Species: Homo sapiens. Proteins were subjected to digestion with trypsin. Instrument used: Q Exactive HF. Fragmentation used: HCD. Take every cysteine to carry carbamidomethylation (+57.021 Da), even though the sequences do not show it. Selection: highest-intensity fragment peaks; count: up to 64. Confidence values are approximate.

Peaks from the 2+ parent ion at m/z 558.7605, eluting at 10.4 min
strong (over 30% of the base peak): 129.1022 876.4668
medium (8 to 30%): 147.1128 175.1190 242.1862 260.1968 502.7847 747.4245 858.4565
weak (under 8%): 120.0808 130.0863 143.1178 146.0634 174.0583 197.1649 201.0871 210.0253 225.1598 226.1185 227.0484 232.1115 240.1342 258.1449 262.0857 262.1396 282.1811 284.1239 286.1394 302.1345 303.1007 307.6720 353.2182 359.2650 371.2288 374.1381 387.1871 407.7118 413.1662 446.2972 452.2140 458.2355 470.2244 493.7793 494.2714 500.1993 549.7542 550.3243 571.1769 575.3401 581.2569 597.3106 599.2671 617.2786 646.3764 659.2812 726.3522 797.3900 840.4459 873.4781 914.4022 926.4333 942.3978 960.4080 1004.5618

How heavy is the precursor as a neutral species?
Neutral mass = 2 × (m/z − 1.00728) = 1115.506 Da.

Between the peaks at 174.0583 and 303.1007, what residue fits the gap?
The observed gap, 129.0424, agrees with the residue mass of glutamate (E), 129.0426.

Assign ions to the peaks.
a1 146.0634
b1 174.0583
y1 175.1190
b2 303.1007
y5(2+) 307.6720
b3 374.1381
y7(2+) 407.7118
y4 458.2355
prec-18(2+) 549.7542
y5-17 597.3106
b5 659.2812
y6-17 726.3522
y7-17 797.3900
a8 914.4022
y8-17 926.4333
b8 942.3978

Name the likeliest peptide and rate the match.
(ac)-MEAERGPER (almost certain, 99%)

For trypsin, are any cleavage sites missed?
Missed cleavages: 1; C-terminal to R5.

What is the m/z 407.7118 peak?
The peak at m/z 407.7118 comes from y7(2+), that is, the last 7 residues (AERGPER), charge 2+.

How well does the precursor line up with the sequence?
With a calculated m/z of 558.7588, the error comes to +3.1 ppm.